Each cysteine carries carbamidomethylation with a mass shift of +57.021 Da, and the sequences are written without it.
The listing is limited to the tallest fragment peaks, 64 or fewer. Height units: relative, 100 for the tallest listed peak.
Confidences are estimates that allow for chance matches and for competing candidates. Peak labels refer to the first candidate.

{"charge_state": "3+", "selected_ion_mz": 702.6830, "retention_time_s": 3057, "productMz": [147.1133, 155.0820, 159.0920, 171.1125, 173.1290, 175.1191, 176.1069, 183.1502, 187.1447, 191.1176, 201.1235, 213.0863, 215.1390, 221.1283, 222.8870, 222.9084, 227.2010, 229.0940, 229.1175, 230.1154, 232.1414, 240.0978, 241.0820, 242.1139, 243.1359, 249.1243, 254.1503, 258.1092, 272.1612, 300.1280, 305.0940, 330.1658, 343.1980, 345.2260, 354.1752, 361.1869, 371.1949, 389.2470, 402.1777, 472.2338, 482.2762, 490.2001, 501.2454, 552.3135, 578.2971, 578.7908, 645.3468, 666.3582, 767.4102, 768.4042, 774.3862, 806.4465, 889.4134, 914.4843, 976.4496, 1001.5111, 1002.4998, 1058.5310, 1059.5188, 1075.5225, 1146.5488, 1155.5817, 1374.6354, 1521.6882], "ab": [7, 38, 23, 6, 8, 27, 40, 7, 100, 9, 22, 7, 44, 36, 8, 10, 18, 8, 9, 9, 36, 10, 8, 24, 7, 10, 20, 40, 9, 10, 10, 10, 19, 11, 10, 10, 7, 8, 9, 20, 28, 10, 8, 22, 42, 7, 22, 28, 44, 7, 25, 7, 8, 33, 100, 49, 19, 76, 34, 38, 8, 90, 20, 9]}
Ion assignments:
175.12: y1
187.14: a2
215.14: b2
229.09: int. GGN
232.14: y2
300.13: int. GGNA
343.20: b3
345.23: y3
371.19: int. LQE
472.23: b4
482.28: y4
645.35: y5
774.39: y6
889.41: y7
976.45: y8
1075.52: y9
1146.55: y10
1374.64: y13
1521.69: y14
Proposed sequence: TLQEIFGGNAVSDEYHIGR (confidence 0.99)
Modifications: none | Formula: C92H140N26O31 | Monoisotopic mass: 2105.0178 Da | Precursor mass error: +4.5 ppm | Explained intensity: 37% | Bond coverage: 15 of 18 | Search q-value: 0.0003 | Source protein: glutaryl-CoA dehydrogenase (ETF) (SMACR_08739, A0A8S9A4F0) | Position in protein: 387-405 | Neutral mass: 2105.027 Da

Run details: The biological source of the sample is Sordaria macrospora. Mycelium (liquid SWG, 4 days) or ascospores (solid SWG, 9-12 days) ground in liquid nitrogen, lysed; 12% SDS-PAGE lanes cut into 6 slices, in-gel digestion, C18 STAGE tips; nanoLC C18 on Q Exactive HF, data-dependent top-10 HCD. Recorded for this sample: genotype: wild type; medium: SWG medium. Protein digestion was performed with trypsin. For these measurements the instrument was Q Exactive HF and fragmentation was done by HCD.